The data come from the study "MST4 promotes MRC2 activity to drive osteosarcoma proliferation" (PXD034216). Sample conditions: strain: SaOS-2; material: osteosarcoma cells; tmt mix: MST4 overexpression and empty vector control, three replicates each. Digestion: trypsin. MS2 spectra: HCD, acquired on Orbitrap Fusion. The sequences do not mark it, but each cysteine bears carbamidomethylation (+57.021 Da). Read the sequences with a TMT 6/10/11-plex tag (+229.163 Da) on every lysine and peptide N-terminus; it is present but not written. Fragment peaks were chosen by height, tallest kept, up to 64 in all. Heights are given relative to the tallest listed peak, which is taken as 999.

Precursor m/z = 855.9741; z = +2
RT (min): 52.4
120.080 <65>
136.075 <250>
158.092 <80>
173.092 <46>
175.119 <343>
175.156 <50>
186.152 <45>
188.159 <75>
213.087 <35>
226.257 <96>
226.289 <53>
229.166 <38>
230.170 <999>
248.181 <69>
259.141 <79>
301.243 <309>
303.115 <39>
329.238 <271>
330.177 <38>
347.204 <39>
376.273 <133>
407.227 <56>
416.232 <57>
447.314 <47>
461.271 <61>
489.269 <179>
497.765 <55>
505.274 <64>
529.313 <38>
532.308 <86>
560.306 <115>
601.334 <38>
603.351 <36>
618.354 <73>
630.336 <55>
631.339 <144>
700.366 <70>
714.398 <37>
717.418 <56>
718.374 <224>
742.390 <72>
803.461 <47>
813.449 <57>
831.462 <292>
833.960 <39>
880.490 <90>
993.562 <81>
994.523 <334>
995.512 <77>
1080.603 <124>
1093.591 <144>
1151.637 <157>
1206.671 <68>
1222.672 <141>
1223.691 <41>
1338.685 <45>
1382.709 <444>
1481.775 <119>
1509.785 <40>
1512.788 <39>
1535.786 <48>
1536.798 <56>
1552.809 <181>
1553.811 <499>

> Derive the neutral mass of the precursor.
1709.934 Da. Working: subtract the proton mass 1.00728 from the m/z, then multiply by 2.

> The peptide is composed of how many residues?
Peptide length = 14 residues.

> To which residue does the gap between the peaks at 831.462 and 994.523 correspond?
The interval measures 163.061 and matches tyrosine (Y), residue mass 163.063.

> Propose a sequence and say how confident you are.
{"VCAASLYVLGTATR": "confident"}

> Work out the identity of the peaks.
175.119 is y1 | 347.204 is y3 | 505.274 is y5 | 618.354 is y6 | 717.418 is y7 | 880.490 is y8 | 993.562 is y9 | 1080.603 is y10 | 1151.637 is y11 | 1222.672 is y12 | 1382.709 is y13 | 329.238 is b1 | 489.269 is b2 | 560.306 is b3 | 631.339 is b4 | 718.374 is b5 | 831.462 is b6 | 994.523 is b7 | 1093.591 is b8 | 1206.671 is b9 | 158.092 is y1-NH3 | 259.141 is y2-NH3 | 330.177 is y3-NH3 | 601.334 is y6-NH3 | 700.366 is b5-H2O | 813.449 is b6-H2O | 301.243 is a1 | 461.271 is a2 | 532.308 is a3 | 603.351 is a4 | 803.461 is a6 | 173.092 is internal TA | 136.075 is imm(Y) | 230.170 is tag ion

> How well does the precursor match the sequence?
Calculated m/z 855.9741 implies an error of 0.0 ppm.

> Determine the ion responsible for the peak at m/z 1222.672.
m/z 1222.672 represents y12, namely the last 12 residues (AASLYVLGTATR), charge 1+.